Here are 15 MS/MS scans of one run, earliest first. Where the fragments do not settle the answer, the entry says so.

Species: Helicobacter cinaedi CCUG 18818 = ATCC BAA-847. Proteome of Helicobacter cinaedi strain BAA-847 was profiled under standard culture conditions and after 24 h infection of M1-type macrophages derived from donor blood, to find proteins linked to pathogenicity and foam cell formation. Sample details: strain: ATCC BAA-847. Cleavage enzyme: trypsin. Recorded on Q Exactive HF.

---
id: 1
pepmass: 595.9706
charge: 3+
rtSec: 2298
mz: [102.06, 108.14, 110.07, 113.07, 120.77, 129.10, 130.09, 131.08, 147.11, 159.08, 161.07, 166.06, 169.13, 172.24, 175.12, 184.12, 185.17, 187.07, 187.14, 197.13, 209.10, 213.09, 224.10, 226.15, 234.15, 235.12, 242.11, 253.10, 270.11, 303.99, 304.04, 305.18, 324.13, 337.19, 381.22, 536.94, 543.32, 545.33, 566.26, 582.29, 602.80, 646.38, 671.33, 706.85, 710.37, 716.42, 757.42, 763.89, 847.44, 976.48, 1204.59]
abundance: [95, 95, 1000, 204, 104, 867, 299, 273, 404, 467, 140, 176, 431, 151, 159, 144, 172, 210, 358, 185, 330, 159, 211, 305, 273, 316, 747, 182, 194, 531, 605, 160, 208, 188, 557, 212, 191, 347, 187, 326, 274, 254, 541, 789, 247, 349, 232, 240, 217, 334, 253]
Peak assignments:
ion	m/z
y1+	147.11
y2+	234.15
y3+	305.18
y5+	582.29
y7+	847.44
y8+	976.48
y10+	1204.59
y10++	602.80
y11++	671.33
y12++	706.85
b2+	159.08
y1-H2O+	129.10
y1-NH3+	130.09
b3-H2O+	242.11
a2+	131.08
internal AH	209.10
internal HD	253.10
imm(E)	102.06
imm(H)	110.07
Best candidate: GTTIAHDIEHKYNASK as its M+1 isotope (0.99)
Theoretical neutral mass: 1783.8853 Da
Neutral mass: 1784.890 Da (M+1 peak)
Residues whose order the peaks leave open: G1-T2, T3-I4, D7-I8, H10-K11, Y12-N13

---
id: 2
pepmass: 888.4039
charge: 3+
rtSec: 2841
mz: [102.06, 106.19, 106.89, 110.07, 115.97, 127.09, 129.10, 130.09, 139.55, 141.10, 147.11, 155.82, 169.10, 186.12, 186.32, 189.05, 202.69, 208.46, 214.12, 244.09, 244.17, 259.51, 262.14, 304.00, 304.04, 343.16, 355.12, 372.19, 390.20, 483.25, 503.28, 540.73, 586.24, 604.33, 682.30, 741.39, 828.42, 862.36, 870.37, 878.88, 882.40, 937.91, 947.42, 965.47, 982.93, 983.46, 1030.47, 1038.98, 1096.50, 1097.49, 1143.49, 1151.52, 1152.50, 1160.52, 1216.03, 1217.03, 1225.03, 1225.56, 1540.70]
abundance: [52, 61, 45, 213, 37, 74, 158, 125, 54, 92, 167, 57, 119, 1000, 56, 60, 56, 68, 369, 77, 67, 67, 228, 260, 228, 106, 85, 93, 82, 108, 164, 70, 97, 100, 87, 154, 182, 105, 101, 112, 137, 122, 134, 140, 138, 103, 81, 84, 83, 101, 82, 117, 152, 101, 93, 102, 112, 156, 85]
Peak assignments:
ion	m/z
y1+	147.11
y2+	262.14
y3+	390.20
y4+	503.28
y5+	604.33
y6+	741.39
y7+	828.42
y8+	965.47
y8++	483.25
y13+	1540.70
y18++	1038.98
y19++	1096.50
y20++	1160.52
y21++	1225.03
b2+	214.12
b3+	343.16
b5+	586.24
y1-H2O+	129.10
y1-NH3+	130.09
y3-H2O+	372.19
y16-H2O++	937.91
y18-NH3++	1030.47
y20-H2O++	1151.52
y21-H2O++	1216.03
b6-NH3+	682.30
a2+	186.12
p-NH3+++	882.40
internal QD	244.09
imm(E)	102.06
imm(H)	110.07
Best candidate: NVEQDLAHNTDTETEHSHTLQDK as its M+1 isotope (0.95)
Theoretical neutral mass: 2661.1903 Da
Neutral mass: 2662.190 Da (M+1 peak)
Residues whose order the peaks leave open: N1-V2, L6-T10, D11-E15

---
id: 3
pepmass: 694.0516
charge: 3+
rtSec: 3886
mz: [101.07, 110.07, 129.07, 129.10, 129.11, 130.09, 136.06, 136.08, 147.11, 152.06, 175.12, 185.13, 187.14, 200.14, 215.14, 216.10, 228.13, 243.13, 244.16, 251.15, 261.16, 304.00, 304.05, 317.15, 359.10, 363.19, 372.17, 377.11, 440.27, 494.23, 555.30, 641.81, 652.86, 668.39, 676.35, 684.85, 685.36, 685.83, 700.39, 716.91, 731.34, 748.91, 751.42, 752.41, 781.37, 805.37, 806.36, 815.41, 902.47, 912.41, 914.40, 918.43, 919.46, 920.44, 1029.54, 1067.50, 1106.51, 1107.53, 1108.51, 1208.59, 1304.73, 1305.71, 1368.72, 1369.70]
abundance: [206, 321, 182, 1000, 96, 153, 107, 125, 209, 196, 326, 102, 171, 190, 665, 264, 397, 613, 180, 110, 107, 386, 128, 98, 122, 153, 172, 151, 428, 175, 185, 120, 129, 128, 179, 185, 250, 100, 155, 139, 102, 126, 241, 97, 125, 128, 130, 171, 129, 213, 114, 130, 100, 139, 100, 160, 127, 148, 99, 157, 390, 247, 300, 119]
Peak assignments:
ion	m/z
y1+	175.12
y3+	440.27
y4+	555.30
y5+	668.39
y6+	815.41
y8+	1029.54
y11+	1368.72
y11++	684.85
y12++	748.91
b2+	243.13
y6-CH4SO+	751.42
y11-CH4SO++	652.86
y11-NH3++	676.35
y12-CH4SO++	716.91
a2+	215.14
imm(Q)	101.07
imm(H)	110.07
imm(R)	129.11
Best candidate: IELNLKPNQTLM[Oxidation]IDHKR as its M+1 isotope (0.99)
Theoretical neutral mass: 2078.1306 Da
Neutral mass: 2079.133 Da (M+1 peak)
Residues whose order the peaks leave open: I1-E2, L3-L5, P7-Q9, T10-L11, H15-K16

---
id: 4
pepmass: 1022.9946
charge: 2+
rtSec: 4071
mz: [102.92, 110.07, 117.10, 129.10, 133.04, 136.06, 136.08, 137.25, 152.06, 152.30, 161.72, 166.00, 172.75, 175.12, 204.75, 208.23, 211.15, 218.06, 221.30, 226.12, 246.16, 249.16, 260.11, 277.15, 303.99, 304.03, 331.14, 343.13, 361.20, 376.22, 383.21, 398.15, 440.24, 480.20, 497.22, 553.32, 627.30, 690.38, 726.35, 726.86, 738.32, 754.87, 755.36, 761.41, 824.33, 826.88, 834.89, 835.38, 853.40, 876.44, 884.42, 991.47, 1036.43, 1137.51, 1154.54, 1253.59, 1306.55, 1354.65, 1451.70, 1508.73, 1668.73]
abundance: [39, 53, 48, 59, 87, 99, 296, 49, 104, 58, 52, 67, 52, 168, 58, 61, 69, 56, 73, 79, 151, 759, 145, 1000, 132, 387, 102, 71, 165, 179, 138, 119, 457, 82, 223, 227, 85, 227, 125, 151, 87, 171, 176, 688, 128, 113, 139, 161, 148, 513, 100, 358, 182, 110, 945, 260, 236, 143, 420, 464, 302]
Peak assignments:
ion	m/z
y1+	175.12
y2+	246.16
y3+	383.21
y4+	440.24
y5+	553.32
y6+	690.38
y7+	761.41
y8+	876.44
y9+	991.47
y10+	1154.54
y11+	1253.59
y11++	627.30
y12+	1354.65
y13+	1451.70
y13++	726.35
y14+	1508.73
y14++	754.87
y15+	1668.73
y15++	834.89
y16++	884.42
b2+	277.15
b3+	376.22
y10-NH3+	1137.51
a2+	249.16
internal C[Carbamidomethyl]G	218.06
internal VC[Carbamidomethyl]	260.11
imm(H)	110.07
imm(C(cam))	133.04
imm(Y)	136.08
y15++ M+1	835.38
Best candidate: IYVC[Carbamidomethyl]GPTVYDDAHLGHAR as its M+1 isotope (0.99)
Theoretical neutral mass: 2042.9632 Da
Neutral mass: 2043.975 Da (M+1 peak)
Residues whose order the peaks leave open: I1-Y2

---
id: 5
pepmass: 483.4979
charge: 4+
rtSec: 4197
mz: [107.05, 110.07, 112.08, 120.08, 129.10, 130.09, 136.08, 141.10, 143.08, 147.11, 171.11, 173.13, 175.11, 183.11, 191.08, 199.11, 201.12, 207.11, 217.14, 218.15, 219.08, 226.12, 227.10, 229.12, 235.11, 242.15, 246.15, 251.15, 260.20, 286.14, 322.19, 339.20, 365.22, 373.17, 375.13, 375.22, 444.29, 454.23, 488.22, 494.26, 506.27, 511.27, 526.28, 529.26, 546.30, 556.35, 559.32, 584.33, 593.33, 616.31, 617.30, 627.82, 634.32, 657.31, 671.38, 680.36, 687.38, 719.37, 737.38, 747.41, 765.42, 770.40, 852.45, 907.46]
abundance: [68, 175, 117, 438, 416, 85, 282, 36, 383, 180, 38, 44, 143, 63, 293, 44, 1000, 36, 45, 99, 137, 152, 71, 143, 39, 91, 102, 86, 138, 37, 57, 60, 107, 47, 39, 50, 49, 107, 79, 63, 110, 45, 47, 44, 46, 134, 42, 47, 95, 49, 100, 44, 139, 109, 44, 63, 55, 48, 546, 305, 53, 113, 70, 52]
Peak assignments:
ion	m/z
y1+	147.11
y2+	218.15
y5+	526.28
y6+	657.31
y7+	770.40
y8+	907.46
y8++	454.23
y10++	546.30
y11++	627.82
b5+	529.26
y1-H2O+	129.10
y1-NH3+	130.09
y2-NH3+	201.12
internal ALH	322.19
imm(H)	110.07
imm(F)	120.08
imm(Y)	136.08
Best candidate: DSKPTFYALHLMGNHAK as its M+1 isotope (0.99)
Theoretical neutral mass: 1928.9567 Da
Neutral mass: 1929.962 Da (M+1 peak)
Residues whose order the peaks leave open: D1-T5, A8-L9, G13-H15

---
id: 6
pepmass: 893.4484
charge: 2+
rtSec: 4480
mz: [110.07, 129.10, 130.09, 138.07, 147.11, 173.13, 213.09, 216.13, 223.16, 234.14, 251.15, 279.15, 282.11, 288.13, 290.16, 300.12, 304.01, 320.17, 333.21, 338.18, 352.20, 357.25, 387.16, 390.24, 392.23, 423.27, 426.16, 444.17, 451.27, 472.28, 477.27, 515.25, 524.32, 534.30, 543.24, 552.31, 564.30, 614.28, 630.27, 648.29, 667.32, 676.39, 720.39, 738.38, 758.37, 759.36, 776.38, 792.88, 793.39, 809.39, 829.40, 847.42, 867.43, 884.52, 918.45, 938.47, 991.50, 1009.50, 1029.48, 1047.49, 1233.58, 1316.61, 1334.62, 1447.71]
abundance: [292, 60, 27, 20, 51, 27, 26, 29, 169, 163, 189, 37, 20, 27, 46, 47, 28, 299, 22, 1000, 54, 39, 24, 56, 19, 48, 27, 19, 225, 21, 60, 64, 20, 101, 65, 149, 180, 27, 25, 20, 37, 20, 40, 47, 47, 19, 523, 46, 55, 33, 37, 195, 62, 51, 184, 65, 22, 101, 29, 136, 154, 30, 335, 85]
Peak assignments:
ion	m/z
y1+	147.11
y2+	234.14
y3+	333.21
y4+	390.24
y5+	477.27
y6+	564.30
y8+	776.38
y9+	847.42
y10+	918.45
y11+	1047.49
y12+	1233.58
y13+	1334.62
y14+	1447.71
y15++	792.88
b3+	338.18
b4+	451.27
b5+	552.31
b7+	867.43
b8+	938.47
b9+	1009.50
y1-H2O+	129.10
y1-NH3+	130.09
y2-H2O+	216.13
y8-H2O+	758.37
y9-H2O+	829.40
y11-H2O+	1029.48
y11-H2O++	515.25
y13-H2O+	1316.61
b3-H2O+	320.17
b5-H2O+	534.30
b6-H2O+	720.39
b9-H2O+	991.50
a2+	173.13
a4+	423.27
a5+	524.32
internal PD	213.09
internal IH-CO	223.16
internal IH	251.15
internal PDS-H2O	282.11
internal TW	288.13
internal PDS	300.12
internal HIT	352.20
internal PDSSG	444.17
internal PDSSGV	543.24
imm(H)	110.07
y15++ M+1	793.39
Best candidate: SIHITWEAAPDSSGVSK as its M+1 isotope (0.99)
Theoretical neutral mass: 1783.8741 Da
Neutral mass: 1784.882 Da (M+1 peak)
Residues whose order the peaks leave open: S1-I2, P10-D11

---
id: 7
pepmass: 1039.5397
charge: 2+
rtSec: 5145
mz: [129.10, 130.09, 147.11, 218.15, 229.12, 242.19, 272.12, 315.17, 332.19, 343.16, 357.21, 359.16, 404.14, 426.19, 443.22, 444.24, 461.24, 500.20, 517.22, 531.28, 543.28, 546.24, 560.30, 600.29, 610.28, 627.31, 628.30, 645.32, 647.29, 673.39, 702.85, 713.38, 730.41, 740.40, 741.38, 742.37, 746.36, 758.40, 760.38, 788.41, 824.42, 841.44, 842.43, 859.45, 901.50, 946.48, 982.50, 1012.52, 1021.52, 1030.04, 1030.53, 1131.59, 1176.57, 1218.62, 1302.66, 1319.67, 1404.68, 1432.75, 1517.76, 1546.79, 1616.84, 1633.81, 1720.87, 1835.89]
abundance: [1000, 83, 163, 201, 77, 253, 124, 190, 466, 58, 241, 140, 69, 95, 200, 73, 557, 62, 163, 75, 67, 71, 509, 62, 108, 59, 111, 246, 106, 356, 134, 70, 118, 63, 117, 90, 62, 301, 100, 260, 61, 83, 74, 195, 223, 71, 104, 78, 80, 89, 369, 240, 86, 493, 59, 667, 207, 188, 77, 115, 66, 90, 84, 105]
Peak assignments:
ion	m/z
y1+	147.11
y2+	218.15
y3+	332.19
y4+	461.24
y5+	560.30
y6+	673.39
y7+	788.41
y8+	901.50
y9+	1030.53
y10+	1131.59
y11+	1218.62
y12+	1319.67
y13+	1432.75
y14+	1546.79
y15+	1633.81
y16+	1720.87
y17+	1835.89
y18++	982.50
b2+	242.19
b3+	357.21
b4+	444.24
b5+	531.28
b6+	645.32
b7+	758.40
b8+	859.45
b9+	946.48
b11+	1176.57
b13+	1404.68
b13++	702.85
b14+	1517.76
b15+	1616.84
y1-H2O+	129.10
y1-NH3+	130.09
y3-NH3+	315.17
y4-H2O+	443.22
b6-H2O+	627.31
b6-NH3+	628.30
b7-H2O+	740.40
b7-NH3+	741.38
b8-H2O+	841.44
b8-NH3+	842.43
a7+	730.41
p-H2O++	1030.04
internal LD	229.12
internal DSSN	404.14
Best candidate: LKDSSNLTSTELDIVENAK as its M+1 isotope (0.99)
Theoretical neutral mass: 2076.0586 Da
Neutral mass: 2077.065 Da (M+1 peak)
Residues whose order the peaks leave open: none

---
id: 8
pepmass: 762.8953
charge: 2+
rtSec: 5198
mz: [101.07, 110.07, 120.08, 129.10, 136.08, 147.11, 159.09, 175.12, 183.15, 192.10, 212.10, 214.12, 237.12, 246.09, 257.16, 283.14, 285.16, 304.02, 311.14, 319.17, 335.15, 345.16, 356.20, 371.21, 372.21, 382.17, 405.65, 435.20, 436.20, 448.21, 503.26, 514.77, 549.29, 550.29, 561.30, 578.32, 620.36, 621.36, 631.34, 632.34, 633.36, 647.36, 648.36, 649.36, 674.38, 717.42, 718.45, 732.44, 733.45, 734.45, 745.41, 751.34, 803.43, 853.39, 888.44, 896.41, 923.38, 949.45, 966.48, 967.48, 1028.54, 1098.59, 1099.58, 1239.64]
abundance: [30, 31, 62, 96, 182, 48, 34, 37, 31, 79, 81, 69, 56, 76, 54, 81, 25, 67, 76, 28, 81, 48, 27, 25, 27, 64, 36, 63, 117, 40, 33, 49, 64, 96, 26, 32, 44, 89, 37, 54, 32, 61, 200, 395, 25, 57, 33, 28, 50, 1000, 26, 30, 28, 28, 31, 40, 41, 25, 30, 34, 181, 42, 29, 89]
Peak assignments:
ion	m/z
y1+	175.12
y3+	319.17
y5+	561.30
y6+	674.38
y7+	803.43
y9+	1028.54
y9++	514.77
y11+	1239.64
b3+	214.12
b4+	285.16
a2+	129.10
a4+	257.16
imm(Q)	101.07
Best candidate: VGGAPNPQELLESGR as its M+1 isotope (0.90)
Theoretical neutral mass: 1522.7740 Da
Neutral mass: 1523.776 Da (M+1 peak)
Residues whose order the peaks leave open: V1-G3, P5-N6, P7-Q8, L11-E12, S13-G14

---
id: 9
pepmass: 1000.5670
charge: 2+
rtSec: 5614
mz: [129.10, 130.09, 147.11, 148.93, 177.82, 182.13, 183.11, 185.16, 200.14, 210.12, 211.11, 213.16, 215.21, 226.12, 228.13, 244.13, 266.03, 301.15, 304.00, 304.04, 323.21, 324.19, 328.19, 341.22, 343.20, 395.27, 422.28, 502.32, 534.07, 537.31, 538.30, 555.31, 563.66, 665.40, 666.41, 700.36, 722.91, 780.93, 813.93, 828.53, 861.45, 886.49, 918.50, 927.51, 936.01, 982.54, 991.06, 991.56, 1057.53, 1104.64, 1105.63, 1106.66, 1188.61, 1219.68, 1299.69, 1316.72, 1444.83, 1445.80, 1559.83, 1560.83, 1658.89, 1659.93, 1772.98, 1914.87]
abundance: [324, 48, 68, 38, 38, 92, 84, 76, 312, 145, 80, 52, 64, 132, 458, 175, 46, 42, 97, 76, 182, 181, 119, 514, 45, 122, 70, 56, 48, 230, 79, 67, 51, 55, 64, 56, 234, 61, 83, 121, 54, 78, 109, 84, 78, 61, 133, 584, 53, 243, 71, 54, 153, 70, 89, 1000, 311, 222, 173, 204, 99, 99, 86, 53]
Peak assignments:
ion	m/z
y1+	147.11
y4+	502.32
y7+	828.53
y9+	1104.64
y10+	1219.68
y11+	1316.72
y12+	1444.83
y12++	722.91
y13+	1559.83
y14+	1658.89
y15++	886.49
b2+	228.13
b3+	341.22
b5+	555.31
b14++	813.93
y1-H2O+	129.10
y1-NH3+	130.09
y11-NH3+	1299.69
y16-NH3++	927.51
b2-H2O+	210.12
b2-NH3+	211.11
b3-H2O+	323.21
b3-NH3+	324.19
b4-H2O+	422.28
b5-H2O+	537.31
b6-H2O+	665.40
b15-H2O++	861.45
b16-NH3++	918.50
a2+	200.14
p-H2O++	991.06
p-NH3++	991.56
internal VL-CO	185.16
internal VL	213.16
internal DK	244.13
internal LVD	328.19
internal VDK	343.20
b6-H2O+ M+1	666.41
y13+ M+1	1560.83
Best candidate: QVLVDKPDFEGRLEILK as its M+1 isotope (0.99)
Theoretical neutral mass: 1998.1150 Da
Neutral mass: 1999.119 Da (M+1 peak)
Residues whose order the peaks leave open: Q1-V2, F9-E10, G11-L13

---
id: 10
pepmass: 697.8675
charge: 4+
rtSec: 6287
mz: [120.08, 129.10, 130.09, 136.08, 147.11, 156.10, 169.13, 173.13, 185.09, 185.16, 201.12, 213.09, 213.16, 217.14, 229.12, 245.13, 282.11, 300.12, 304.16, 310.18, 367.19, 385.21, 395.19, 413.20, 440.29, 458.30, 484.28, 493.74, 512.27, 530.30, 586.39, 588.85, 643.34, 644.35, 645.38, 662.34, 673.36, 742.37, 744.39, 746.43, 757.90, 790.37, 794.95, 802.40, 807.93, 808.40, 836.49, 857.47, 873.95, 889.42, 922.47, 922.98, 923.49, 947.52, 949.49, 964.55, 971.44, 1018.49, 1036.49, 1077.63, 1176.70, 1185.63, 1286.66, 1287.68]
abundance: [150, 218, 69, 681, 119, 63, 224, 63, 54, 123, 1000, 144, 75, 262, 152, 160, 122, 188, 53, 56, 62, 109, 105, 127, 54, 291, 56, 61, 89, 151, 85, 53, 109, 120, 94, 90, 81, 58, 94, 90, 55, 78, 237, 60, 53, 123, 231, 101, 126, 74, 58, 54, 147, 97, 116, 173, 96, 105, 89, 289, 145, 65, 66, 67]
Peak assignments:
ion	m/z
y1+	147.11
y4+	458.30
y5+	586.39
y7+	836.49
y8+	964.55
y9+	1077.63
y10+	1176.70
y10++	588.85
y13++	746.43
y14++	794.95
y14+++	530.30
b2+	229.12
b8+	802.40
b10+	1036.49
y1-H2O+	129.10
y1-NH3+	130.09
y4-H2O+	440.29
y8-NH3+	947.52
b10-H2O+	1018.49
a2+	201.12
internal PD-CO	185.09
internal IV-CO	185.16
internal PD	213.09
internal IV	213.16
internal PDS-H2O	282.11
internal PDS	300.12
internal PDSI	413.20
internal PDSIV	512.27
imm(F)	120.08
imm(Y)	136.08
Best candidate: DITGTKGEFSYPDSIVLQSYKPTIK as its M+1 isotope (0.99)
Theoretical neutral mass: 2786.4378 Da
Neutral mass: 2787.441 Da (M+1 peak)
Residues whose order the peaks leave open: D1-I2, T3-E8, F9-S10, D13-I15, S19-Y20, P22-I24

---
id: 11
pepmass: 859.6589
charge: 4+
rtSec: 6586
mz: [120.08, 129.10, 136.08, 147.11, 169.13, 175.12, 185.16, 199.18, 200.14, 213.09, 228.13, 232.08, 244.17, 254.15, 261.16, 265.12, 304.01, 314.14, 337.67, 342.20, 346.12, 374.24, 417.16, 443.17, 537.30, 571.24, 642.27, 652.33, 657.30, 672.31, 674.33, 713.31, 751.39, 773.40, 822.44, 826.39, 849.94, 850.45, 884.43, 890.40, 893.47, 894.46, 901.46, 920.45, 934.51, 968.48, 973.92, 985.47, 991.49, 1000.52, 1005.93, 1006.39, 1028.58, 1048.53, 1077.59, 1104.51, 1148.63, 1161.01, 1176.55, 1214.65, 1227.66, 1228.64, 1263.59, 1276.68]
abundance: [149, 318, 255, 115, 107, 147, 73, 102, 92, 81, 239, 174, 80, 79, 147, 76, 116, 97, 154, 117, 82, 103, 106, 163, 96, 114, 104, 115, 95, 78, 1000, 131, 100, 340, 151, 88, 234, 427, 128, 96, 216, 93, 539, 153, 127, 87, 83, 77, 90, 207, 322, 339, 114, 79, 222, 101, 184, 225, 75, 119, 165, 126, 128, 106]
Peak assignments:
ion	m/z
y1+	175.12
y5+	674.33
y5++	337.67
y6+	773.40
y7+	901.46
y8+	1000.52
y11+	1227.66
b2+	232.08
b3+	346.12
b4+	417.16
b18++	1005.93
b22++	1161.01
y5-NH3+	657.30
y7-NH3+	884.43
internal GGL	228.13
internal PVG	254.15
Best candidate: AC[Carbamidomethyl]NAAEIAM[Oxidation]EHHLGLTC[Carbamidomethyl]DPVGGLVQVPC[Carbamidomethyl]IER as its M+2 isotope (0.90)
Theoretical neutral mass: 3432.6047 Da
Neutral mass: 3434.606 Da (M+2 peak)
Residues whose order the peaks leave open: A1-C2, A5-D18, P19-V20, P27-E30

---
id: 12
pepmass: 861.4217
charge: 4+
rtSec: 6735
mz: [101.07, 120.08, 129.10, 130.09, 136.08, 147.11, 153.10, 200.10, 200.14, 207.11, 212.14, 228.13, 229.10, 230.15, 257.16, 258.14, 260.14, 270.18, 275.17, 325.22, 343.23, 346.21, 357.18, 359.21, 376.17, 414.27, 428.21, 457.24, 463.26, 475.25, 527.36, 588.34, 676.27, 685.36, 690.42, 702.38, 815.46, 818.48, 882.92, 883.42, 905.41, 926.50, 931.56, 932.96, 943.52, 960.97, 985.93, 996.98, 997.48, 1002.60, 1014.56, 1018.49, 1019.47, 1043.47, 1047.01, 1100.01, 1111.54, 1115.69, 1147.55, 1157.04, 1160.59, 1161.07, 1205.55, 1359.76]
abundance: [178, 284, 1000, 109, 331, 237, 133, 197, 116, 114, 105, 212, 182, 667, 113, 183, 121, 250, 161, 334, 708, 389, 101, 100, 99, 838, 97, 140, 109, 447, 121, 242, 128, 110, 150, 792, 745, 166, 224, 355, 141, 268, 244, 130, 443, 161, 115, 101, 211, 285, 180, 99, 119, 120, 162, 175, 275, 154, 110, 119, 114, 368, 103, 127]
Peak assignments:
ion	m/z
y1+	147.11
y2+	275.17
y3+	346.21
y4+	475.25
y5+	588.34
y6+	702.38
y7+	815.46
y8+	943.52
y9+	1014.56
b2+	230.15
b3+	343.23
b10+	1147.55
b16++	960.97
b18++	1100.01
b19++	1157.04
y1-H2O+	129.10
y1-NH3+	130.09
y2-H2O+	257.16
y2-NH3+	258.14
y4-H2O+	457.24
y6-NH3+	685.36
y8-NH3+	926.50
y8-H2O++	463.26
b2-H2O+	212.14
b3-H2O+	325.22
b20-NH3++	1205.55
internal AQ	200.10
internal IN-CO	200.14
internal IN	228.13
internal PM	229.10
internal NIE	357.18
internal PMF	376.17
internal NIEA	428.21
imm(Q)	101.07
imm(F)	120.08
imm(Y)	136.08
Best candidate: TKLPMFNADEFPRFPEYDNNAQINIEAQK as its M+2 isotope (0.98)
Theoretical neutral mass: 3439.6507 Da
Neutral mass: 3441.658 Da (M+2 peak)
Residues whose order the peaks leave open: T1-K2, P4-E10, F11-E16, Y17-D18

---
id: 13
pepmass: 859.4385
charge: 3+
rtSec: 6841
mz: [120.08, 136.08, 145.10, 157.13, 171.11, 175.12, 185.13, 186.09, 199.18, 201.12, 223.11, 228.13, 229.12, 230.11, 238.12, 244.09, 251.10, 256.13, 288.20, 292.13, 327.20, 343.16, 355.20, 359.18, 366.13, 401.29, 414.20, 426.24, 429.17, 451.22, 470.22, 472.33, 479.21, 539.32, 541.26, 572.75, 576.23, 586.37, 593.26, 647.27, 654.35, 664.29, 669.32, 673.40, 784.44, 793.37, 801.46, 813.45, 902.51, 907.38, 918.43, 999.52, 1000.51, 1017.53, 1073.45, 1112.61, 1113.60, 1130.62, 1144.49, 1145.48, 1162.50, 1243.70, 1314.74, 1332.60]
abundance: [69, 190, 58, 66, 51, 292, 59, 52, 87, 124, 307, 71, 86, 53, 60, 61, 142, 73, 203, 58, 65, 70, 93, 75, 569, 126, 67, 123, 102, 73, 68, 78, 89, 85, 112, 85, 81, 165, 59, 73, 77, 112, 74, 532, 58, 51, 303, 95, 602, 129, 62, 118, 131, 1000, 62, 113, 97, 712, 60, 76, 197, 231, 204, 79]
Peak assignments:
ion	m/z
y1+	175.12
y2+	288.20
y3+	401.29
y4+	472.33
y5+	586.37
y6+	673.40
y7+	801.46
y8+	902.51
y9+	1017.53
y10+	1130.62
y11+	1243.70
y12+	1314.74
b2+	251.10
b3+	366.13
b4+	479.21
b5+	593.26
b6+	664.29
b8+	907.38
b11+	1162.50
b13+	1332.60
y9-H2O+	999.52
y9-NH3+	1000.51
y10-H2O+	1112.61
y10-NH3+	1113.60
b5-NH3+	576.23
b6-NH3+	647.27
b10-H2O+	1073.45
b11-H2O+	1144.49
b11-NH3+	1145.48
a2+	223.11
a4+	451.22
internal AI-CO	157.13
internal AV	171.11
internal AI	185.13
internal NA	186.09
internal DI-CO	201.12
internal IN	228.13
internal DI	229.12
internal TQ	230.11
internal PSA-H2O	238.12
internal QD	244.09
internal PSA	256.13
internal DIN	343.16
internal PSAV	355.20
internal DINA	414.20
internal PSAVA	426.24
internal NAQD	429.17
internal PSAVAI	539.32
imm(Y)	136.08
Best candidate: SYDINAQDPSAVAIIDTQSNAIIR as its M+1 isotope (0.99)
Theoretical neutral mass: 2574.2926 Da
Neutral mass: 2575.294 Da (M+1 peak)
Residues whose order the peaks leave open: S1-Y2, Q7-D8, P9-A11

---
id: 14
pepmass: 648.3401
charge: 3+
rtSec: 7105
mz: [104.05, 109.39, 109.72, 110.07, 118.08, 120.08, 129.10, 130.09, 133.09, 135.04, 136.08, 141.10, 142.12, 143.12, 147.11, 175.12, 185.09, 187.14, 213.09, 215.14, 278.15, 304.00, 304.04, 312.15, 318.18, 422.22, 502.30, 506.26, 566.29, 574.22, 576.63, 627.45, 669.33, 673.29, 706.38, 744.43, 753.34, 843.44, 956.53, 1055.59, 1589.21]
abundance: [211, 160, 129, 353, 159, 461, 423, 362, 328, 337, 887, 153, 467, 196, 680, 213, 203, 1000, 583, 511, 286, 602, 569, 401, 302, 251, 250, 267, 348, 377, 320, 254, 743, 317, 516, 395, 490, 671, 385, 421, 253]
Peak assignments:
ion	m/z
y1+	147.11
y2+	278.15
y4+	506.26
y6+	706.38
y7+	843.44
y7++	422.22
y8+	956.53
y9+	1055.59
b2+	215.14
y1-H2O+	129.10
y1-NH3+	130.09
a2+	187.14
internal PDV	312.15
internal PDVM[Oxidation]D	574.22
internal PDVM[Oxidation]DV	673.29
imm(M)	104.05
imm(H)	110.07
Best candidate: ITPDVM[Oxidation]DVVLHSIDLMK as its M+1 isotope (0.99)
Theoretical neutral mass: 1940.9951 Da
Neutral mass: 1941.998 Da (M+1 peak)
Residues whose order the peaks leave open: I1-T2, P3-V8, S12-I13, D14-L15

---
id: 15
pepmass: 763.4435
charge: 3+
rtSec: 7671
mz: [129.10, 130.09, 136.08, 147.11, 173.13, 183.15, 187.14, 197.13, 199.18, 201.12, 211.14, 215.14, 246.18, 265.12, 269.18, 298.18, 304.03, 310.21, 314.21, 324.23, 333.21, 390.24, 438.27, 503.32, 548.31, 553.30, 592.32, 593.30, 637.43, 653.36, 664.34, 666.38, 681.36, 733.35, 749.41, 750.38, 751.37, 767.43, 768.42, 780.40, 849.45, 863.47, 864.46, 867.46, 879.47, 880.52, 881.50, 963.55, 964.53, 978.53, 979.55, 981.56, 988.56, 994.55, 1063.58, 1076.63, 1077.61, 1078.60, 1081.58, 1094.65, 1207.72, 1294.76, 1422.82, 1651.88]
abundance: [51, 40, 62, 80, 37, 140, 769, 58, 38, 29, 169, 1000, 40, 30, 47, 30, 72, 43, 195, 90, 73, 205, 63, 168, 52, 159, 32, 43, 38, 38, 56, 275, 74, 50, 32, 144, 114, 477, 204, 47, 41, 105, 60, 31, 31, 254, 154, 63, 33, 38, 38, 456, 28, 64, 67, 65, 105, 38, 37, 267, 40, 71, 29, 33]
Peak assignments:
ion	m/z
y1+	147.11
y2+	246.18
y3+	333.21
y4+	390.24
y5+	503.32
y6+	666.38
y7+	767.43
y8+	880.52
y9+	981.56
y10+	1094.65
y11+	1207.72
y12+	1294.76
y14+	1422.82
y16+	1651.88
b2+	215.14
b3+	314.21
b6+	637.43
b10+	994.55
b11+	1081.58
y1-H2O+	129.10
y1-NH3+	130.09
y7-H2O+	749.41
y9-H2O+	963.55
y9-NH3+	964.53
y10-H2O+	1076.63
y10-NH3+	1077.61
y19-NH3++	979.55
b2-H2O+	197.13
b11-H2O+	1063.58
a2+	187.14
internal SI-CO	173.13
internal PL-CO	183.15
internal SI	201.12
internal PL	211.14
internal TY	265.12
internal LVP	310.21
internal PLL	324.23
internal PLLN	438.27
internal PLLNN[Deamidated]	553.30
imm(Y)	136.08
Best candidate: TLVPLLNN[Deamidated]GASILTLTYLGSVK (0.75); else TLVPLLN[Deamidated]NGASILTLTYLGSVK (0.15)
Neutral mass: 2287.309 Da